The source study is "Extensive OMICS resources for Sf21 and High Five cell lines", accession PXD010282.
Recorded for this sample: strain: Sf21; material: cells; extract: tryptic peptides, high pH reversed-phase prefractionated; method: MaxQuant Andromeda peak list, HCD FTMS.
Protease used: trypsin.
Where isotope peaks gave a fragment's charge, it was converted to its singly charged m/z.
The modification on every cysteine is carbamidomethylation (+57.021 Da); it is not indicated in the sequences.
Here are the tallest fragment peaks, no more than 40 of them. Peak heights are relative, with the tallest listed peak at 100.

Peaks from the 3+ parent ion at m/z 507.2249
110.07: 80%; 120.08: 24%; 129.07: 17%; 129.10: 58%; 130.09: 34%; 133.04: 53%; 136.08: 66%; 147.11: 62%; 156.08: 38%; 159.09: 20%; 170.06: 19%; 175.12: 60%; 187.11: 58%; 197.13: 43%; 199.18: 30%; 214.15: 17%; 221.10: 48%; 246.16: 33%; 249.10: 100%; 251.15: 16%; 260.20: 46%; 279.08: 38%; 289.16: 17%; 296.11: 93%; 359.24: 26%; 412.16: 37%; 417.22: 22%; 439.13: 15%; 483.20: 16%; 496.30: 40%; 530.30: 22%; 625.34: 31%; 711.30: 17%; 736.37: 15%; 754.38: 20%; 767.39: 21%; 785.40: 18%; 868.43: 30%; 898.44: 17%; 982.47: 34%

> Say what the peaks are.
y(1) +R at 175.12, y(2) +A at 246.16, y(3) +I at 359.24, y(4) +H at 496.30, y(5) +E at 625.34, y(6) +E at 754.38, y(7) +N at 868.43, y(8) +N at 982.47, b(3) +CYD at 439.13, y(6)-H2O at 736.37, a(1) at 133.04, a(2) at 296.11, int(HI) at 251.15, immonium H at 110.07, immonium Y at 136.08

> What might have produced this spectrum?
CYDVNNEEHIAR
Estimated probability: 99%

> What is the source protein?
Uncharacterized protein LOC126910850 (LOC126910850, A0A9R0DPA3, Spodoptera frugiperda), residues 455 to 466 (shared; other genes: 4).

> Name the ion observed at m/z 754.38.
m/z 754.38 corresponds to y(6), i.e. the last 6 residues (EEHIAR), charge 1+.

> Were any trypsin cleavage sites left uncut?
No.